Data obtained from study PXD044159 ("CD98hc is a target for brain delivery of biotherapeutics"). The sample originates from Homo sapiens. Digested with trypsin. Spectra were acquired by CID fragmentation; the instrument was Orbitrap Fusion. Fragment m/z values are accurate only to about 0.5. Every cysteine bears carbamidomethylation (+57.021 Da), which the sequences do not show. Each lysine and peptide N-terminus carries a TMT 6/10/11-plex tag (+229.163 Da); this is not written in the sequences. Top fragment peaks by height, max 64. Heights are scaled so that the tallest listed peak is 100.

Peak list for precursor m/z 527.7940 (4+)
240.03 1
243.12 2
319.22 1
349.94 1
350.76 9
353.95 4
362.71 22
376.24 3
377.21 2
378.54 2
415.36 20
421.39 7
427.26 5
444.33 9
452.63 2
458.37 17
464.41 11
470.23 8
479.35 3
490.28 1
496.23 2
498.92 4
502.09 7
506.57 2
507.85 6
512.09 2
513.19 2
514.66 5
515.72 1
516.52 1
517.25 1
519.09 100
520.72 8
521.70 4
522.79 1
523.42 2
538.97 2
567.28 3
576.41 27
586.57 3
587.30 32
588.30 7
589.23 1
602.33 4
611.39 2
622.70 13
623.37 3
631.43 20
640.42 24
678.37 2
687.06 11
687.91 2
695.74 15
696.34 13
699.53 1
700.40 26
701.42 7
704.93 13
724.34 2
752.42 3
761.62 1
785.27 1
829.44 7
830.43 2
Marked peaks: y1 (376.24); y4 (724.34); y4++ (362.71); y5++ (444.33); y7++ (576.41); y8++ (640.42); y9++ (704.93); b3 (587.30); b4 (700.40); b5 (829.44); b5++ (415.36); b6++ (479.35); b8++ (611.39); y2-NH3 (496.23); y8-H2O++ (631.43); b4++ or y6+++ (350.76); b6-H2O++ or y9+++ (470.23); b3 isotope (588.30); b4 isotope (701.42); b5 isotope (830.43)
Top candidate: FPLIEQTYYPNHK [confident]
Elemental formula: C95[13C]8H152N20[15N]2O25
Calculated monoisotopic mass: 2107.1508 Da
Backbone bonds with an ion: 7 of 12
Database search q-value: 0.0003
Observed mass: 2107.147 Da
Order not shown by the fragments: F1-L3, T7-Y8, P10-H12